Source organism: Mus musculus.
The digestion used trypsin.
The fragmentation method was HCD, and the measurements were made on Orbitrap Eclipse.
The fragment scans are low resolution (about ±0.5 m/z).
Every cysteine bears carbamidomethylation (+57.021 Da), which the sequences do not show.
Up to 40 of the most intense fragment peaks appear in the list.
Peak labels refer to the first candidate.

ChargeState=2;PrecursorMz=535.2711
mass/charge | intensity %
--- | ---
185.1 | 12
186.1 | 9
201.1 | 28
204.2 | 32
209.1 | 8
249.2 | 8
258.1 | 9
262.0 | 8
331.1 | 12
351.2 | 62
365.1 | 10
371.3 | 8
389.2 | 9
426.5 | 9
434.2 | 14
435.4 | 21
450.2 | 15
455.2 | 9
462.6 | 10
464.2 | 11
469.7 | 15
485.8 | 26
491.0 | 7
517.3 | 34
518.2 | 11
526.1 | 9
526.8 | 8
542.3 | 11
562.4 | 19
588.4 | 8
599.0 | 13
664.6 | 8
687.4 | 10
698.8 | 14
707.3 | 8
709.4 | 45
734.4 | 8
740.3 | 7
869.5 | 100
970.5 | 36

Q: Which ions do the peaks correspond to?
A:
  434.2 y4
  562.4 y5
  709.4 y6
  869.5 y7
  435.4 y7^2
  970.5 y8
  485.8 y8^2
  201.1 b2
  526.1 parent-H2O^2

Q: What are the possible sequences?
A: VTCFQSTVK
Confidence: 99%